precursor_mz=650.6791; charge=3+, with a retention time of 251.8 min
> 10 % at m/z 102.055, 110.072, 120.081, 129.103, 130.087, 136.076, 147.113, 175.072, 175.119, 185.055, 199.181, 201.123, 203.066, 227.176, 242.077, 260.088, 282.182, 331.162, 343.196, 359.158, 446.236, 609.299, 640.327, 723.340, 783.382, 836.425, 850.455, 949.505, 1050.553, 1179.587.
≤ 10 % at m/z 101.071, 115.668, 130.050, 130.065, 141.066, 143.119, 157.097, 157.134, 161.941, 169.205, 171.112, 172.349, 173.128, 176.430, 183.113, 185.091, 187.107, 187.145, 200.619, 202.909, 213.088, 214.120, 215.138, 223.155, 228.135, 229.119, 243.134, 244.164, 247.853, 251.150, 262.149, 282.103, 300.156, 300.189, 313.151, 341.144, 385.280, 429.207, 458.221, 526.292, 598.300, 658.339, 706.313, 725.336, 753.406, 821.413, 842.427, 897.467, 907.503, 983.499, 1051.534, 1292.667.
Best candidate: DSGVVSLIETLLNYPSSR
Confidence: 99%
Also possible: -
PTMs: none
Chemical formula: C85H140N22O30
Precursor neutral mass: 1949.015 Da
Peak assignments: 175.12: y1 +R, 262.15: y2 +S, 446.24: y4 +PS, 609.30: y5 +Y, 723.34: y6 +N, 836.43: y7 +L, 949.51: y8 +L, 1050.55: y9 +T, 1179.59: y10 +E, 1292.67: y11 +I, 203.07: b2 +DS, 260.09: b3 +G, 359.16: b4 +V, 458.22: b5 +V, 658.34: b7 +SL, 429.21: y4-NH3, 706.31: y6-NH3, 185.06: b2-H2O, 242.08: b3-H2O, 341.14: b4-H2O, 640.33: b7-H2O, 753.41: b8-H2O, 983.50: b10-H2O, 175.07: a2, 331.16: a4, 129.10: internal-GV-CO, 157.10: internal-GV, 173.13: internal-SL-CO, 183.11: internal-SL-H2O, 185.09: internal-PS, 187.11: internal-VS, 187.15: internal-TL-CO, 199.18: internal-LI-CO, 201.12: internal-SL, 215.14: internal-TL, 227.18: internal-LI, 228.14: internal-LN, 243.13: internal-IE, 282.18: internal-VSL-H2O, 300.19: internal-VSL, 343.20: internal-SGVV, 102.06: immonium E, 136.08: immonium Y

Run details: Taxonomy: Homo sapiens. Sample conditions: material: cell line; strain: TOV112DR. Protease used: trypsin. Fragmentation: HCD.